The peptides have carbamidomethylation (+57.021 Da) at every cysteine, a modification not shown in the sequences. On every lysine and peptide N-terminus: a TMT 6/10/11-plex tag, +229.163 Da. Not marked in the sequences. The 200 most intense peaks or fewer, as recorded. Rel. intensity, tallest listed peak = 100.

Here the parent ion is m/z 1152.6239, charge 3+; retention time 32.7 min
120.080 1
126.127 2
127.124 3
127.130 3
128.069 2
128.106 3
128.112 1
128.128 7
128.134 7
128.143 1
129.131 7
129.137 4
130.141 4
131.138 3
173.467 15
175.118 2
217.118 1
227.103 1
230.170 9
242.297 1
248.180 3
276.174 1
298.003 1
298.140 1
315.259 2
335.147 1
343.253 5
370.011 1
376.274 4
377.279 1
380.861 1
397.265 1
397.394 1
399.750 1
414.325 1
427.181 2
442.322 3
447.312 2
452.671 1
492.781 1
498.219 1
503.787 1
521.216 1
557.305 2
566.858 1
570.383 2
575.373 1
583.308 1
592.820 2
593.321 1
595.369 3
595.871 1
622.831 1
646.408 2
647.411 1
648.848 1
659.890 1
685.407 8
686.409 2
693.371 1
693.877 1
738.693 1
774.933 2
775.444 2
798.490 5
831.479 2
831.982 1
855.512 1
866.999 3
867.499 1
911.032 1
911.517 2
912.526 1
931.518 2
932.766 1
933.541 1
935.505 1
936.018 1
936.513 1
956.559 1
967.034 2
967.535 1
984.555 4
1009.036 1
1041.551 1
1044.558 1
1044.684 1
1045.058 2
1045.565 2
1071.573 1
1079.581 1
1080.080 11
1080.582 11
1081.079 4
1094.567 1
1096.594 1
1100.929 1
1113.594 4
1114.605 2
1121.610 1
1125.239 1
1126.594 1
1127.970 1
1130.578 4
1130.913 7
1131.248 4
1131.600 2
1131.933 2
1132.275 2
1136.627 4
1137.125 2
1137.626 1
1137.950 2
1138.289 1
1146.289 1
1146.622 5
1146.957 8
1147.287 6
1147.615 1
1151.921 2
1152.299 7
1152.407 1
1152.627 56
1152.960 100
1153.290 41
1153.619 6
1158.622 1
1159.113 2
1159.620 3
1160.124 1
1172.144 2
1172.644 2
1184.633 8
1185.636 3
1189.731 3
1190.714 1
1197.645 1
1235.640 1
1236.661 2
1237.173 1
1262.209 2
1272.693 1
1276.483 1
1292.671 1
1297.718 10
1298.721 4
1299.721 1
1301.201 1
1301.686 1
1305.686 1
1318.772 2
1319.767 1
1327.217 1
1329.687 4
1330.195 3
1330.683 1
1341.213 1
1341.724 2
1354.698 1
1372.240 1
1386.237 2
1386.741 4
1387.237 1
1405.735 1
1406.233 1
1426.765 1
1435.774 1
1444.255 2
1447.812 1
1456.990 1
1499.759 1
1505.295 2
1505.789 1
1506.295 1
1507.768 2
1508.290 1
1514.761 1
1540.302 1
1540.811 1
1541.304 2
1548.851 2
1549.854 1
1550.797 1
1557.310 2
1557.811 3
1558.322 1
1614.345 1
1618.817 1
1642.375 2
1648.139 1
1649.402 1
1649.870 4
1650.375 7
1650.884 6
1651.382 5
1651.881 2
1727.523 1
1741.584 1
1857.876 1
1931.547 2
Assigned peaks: 376.274 = y1 | 447.312 = y2 | 575.373 = y3 | 646.408 = y4 | 775.444 = y5 | 566.858 = y6 2+ | 1189.731 = y7 | 595.369 = y7 2+ | 1318.772 = y8 | 659.890 = y8 2+ | 1447.812 = y9 | 1548.851 = y10 | 774.933 = y10 2+ | 831.479 = y11 2+ | 866.999 = y12 2+ | 931.518 = y13 2+ | 967.034 = y14 2+ | 1080.080 = y16 2+ | 1136.627 = y17 2+ | 1172.144 = y18 2+ | 1236.661 = y19 2+ | 1329.687 = y21 2+ | 1386.237 = y22 2+ | 1507.768 = y24 2+ | 1557.310 = y25 2+ | 343.253 = b1 | 442.322 = b2 | 570.383 = b3 | 685.407 = b4 | 798.490 = b5 | 855.512 = b6 | 984.555 = b7 | 1113.594 = b8 | 1184.633 = b9 | 1297.718 = b10 | 1341.213 = b21 2+ | 1405.735 = b22 2+ | 1505.295 = b24 2+ | 1071.573 = y16-NH3 2+ | 1292.671 = y20-NH3 2+ | 315.259 = a1 | 414.325 = a2 | 956.559 = a7 | 1146.622 = prec-H2O 3+ | 1152.627 = prec 3+ | 227.103 = internal-PE | 298.140 = internal-PEA | 427.181 = internal-PEAE | 498.219 = internal-PEAEA | 230.170 = whole tag | 126.127 = reporter ion | 127.124 = reporter ion | 127.130 = reporter ion | 128.128 = reporter ion | 128.134 = reporter ion | 129.131 = reporter ion | 129.137 = reporter ion | 130.141 = reporter ion | 131.138 = reporter ion | 377.279 = y1 M+1 | 595.871 = y7 2+ M+1 | 647.411 = y4 M+1 | 686.409 = b4 M+1 | 831.982 = y11 2+ M+1 | 867.499 = y12 2+ M+1 | 967.535 = y14 2+ M+1 | 1080.582 = y16 2+ M+1 | 1081.079 = y16 2+ M+2 | 1114.605 = b8 M+1 | 1137.125 = y17 2+ M+1 | 1137.626 = y17 2+ M+2 | 1146.957 = prec-H2O 3+ M+1 | 1147.287 = prec-H2O 3+ M+2 | 1147.615 = prec-H2O 3+ M+3 | 1152.960 = prec 3+ M+1 | 1153.290 = prec 3+ M+2 | 1153.619 = prec 3+ M+3 | 1172.644 = y18 2+ M+1 | 1185.636 = b9 M+1 | 1237.173 = y19 2+ M+1 | 1298.721 = b10 M+1 | 1299.721 = b10 M+2 | 1319.767 = y8 M+1 | 1330.195 = y21 2+ M+1 | 1341.724 = b21 2+ M+1 | 1386.741 = y22 2+ M+1 | 1387.237 = y22 2+ M+2 | 1406.233 = b22 2+ M+1 | 1505.789 = b24 2+ M+1 | 1506.295 = b24 2+ M+2 | 1549.854 = y10 M+1 | 1557.811 = y25 2+ M+1 | 1558.322 = y25 2+ M+2
Candidates:
  IVQDLGEEALPEAEALTEEGKEAQAK (firm, 99%)
Modifications: only the fixed ones; Mass error: -4.4 ppm; Backbone bonds with an ion: 24 of 25; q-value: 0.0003; Protein's organism: Chaetomium thermophilum; Neutral mass: 3454.850 Da

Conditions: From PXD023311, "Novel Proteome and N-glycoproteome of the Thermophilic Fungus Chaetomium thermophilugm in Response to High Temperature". Organism: Thermochaetoides thermophila. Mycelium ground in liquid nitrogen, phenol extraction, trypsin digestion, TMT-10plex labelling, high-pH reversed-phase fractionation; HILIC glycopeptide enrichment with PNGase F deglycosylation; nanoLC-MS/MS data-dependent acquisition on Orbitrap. Sample details: strain: CGMCC 3.17990; material: mycelium; medium: CCM medium; time: 3 days growth; temperature: 30, 50 and 55 °C mixed in one TMT set; fraction: 4. The peptides come from proteins digested with trypsin. Mass spectrometer Q Exactive Plus, fragmentation HCD.